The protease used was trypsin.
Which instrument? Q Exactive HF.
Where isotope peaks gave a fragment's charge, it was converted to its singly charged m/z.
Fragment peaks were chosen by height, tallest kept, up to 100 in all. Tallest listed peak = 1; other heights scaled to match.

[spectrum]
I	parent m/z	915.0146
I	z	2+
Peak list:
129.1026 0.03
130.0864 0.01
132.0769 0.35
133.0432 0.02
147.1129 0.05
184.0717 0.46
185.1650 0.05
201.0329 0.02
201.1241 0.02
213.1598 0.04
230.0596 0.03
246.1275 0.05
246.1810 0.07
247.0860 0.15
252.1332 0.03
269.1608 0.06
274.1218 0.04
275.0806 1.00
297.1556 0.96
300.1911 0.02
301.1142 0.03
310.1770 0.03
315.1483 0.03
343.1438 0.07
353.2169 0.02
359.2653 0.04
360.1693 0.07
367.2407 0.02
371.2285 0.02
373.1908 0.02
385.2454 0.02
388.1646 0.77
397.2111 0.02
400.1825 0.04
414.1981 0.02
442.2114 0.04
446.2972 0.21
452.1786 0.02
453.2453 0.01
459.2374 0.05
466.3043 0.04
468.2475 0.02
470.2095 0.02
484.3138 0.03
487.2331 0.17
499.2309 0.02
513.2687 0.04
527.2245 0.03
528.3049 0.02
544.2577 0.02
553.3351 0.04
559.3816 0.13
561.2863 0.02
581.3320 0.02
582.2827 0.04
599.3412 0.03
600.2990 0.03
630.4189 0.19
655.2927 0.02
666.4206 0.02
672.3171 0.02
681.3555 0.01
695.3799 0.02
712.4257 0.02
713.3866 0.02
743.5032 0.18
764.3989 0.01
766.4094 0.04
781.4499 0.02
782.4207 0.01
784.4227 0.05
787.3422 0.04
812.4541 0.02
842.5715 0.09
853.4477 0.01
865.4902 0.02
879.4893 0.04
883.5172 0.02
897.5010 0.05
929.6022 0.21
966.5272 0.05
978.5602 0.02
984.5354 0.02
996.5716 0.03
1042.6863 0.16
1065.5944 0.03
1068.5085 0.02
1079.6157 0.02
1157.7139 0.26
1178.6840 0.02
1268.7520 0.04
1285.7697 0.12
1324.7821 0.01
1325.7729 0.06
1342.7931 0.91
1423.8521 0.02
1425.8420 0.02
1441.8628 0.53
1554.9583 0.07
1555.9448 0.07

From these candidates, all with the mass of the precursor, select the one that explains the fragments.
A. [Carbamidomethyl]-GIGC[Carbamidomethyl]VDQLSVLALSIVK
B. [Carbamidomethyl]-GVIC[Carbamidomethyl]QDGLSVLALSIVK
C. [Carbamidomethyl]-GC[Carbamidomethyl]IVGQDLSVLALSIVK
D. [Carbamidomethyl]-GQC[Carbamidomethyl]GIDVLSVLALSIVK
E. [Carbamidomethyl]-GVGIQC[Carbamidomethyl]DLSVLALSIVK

The answer is C, [Carbamidomethyl]-GC[Carbamidomethyl]IVGQDLSVLALSIVK. Tally of matched b and y ions: 13 for A, 13 for B, 21 for C, 11 for D and 13 for E.

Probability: 0.85
What each peak is: 129.1026 -> y1-H2O, 130.0864 -> y1-NH3, 133.0432 -> immonium C(cam), 147.1129 -> y1, 185.1650 -> internal-IV-CO, 201.1241 -> internal-LS, 213.1598 -> internal-IV, 246.1275 -> internal-C[Carbamidomethyl]I-CO, 246.1810 -> y2, 247.0860 -> a2, 274.1218 -> internal-C[Carbamidomethyl]I, 275.0806 -> b2, 300.1911 -> internal-LSV, 301.1142 -> internal-GQD, 359.2653 -> y3, 360.1693 -> a3, 371.2285 -> internal-SVLA, 373.1908 -> internal-C[Carbamidomethyl]IV, 385.2454 -> internal-LALS, 388.1646 -> b3, 400.1825 -> internal-VGQD, 414.1981 -> internal-GQDL, 446.2972 -> y4, 459.2374 -> a4, 487.2331 -> b4, 544.2577 -> b5, 559.3816 -> y5, 630.4189 -> y6, 655.2927 -> b6-NH3, 672.3171 -> b6, 712.4257 -> y14-H2O(2+), 743.5032 -> y7, 787.3422 -> b7, 842.5715 -> y8, 929.6022 -> y9, 1042.6863 -> y10, 1068.5085 -> b10-H2O, 1157.7139 -> y11, 1268.7520 -> y12-NH3, 1285.7697 -> y12, 1324.7821 -> y13-H2O, 1325.7729 -> y13-NH3, 1342.7931 -> y13, 1423.8521 -> y14-H2O, 1441.8628 -> y14, 1554.9583 -> y15